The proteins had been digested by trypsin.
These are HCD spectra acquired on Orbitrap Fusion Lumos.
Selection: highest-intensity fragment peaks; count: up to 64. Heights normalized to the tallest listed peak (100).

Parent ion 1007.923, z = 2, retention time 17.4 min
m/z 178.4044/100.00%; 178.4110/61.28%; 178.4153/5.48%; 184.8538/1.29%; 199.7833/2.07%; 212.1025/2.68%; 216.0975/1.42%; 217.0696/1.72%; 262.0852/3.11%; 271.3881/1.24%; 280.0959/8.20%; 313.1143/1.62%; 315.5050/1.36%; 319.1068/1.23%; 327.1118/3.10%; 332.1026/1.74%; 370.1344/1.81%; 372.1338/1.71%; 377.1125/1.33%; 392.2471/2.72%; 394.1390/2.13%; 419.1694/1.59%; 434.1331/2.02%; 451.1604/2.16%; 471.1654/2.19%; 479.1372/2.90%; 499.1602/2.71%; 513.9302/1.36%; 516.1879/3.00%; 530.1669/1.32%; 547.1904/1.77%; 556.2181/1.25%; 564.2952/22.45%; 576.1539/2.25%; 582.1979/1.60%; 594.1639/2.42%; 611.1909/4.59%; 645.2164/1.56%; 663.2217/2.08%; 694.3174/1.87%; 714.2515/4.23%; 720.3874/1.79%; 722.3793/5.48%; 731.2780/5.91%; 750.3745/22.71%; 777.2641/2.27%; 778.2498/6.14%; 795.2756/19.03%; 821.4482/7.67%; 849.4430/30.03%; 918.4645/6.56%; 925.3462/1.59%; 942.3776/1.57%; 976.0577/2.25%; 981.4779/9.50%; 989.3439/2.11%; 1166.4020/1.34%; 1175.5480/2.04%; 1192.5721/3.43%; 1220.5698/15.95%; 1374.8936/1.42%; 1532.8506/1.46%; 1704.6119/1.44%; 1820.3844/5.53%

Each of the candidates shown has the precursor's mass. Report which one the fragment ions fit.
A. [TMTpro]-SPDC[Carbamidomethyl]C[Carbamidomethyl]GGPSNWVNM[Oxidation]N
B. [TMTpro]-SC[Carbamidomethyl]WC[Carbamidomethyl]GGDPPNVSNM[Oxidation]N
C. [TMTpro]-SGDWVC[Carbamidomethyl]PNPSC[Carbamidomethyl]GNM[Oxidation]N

It's C: [TMTpro]-SGDWVC[Carbamidomethyl]PNPSC[Carbamidomethyl]GNM[Oxidation]N. Matched b and y ions by option: 3 for A, 3 for B and 11 for C.

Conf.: very high
Peaks accounted for:
b5	849.4430
b4	750.3745
b3	564.2952
y7	795.2756
b8	1220.5698
y2	280.0959
a5	821.4482
y7-NH3	778.2498
y7-CH4SO	731.2780
a4	722.3793
y5	611.1909
a8	1192.5721
y2-H2O	262.0852
internal PSC[Carbamidomethyl]GN	516.1879
internal C[Carbamidomethyl]GNM[Oxidation]	479.1372
b1	392.2471
y5-NH3	594.1639
y7-H2O	777.2641
y4	451.1604
y3	394.1390
y9-NH3	989.3439
internal PSC[Carbamidomethyl]GNM[Oxidation]	663.2217
y4-NH3	434.1331
y5-CH4SO	547.1904
internal C[Carbamidomethyl]GN	332.1026
internal C[Carbamidomethyl]PN	372.1338
y9-CH4SO	942.3776
y2-CH4SO	216.0975
y10	1166.4020
y3-NH3	377.1125
internal PNPSC[Carbamidomethyl]	556.2181
internal GNM[Oxidation]	319.1068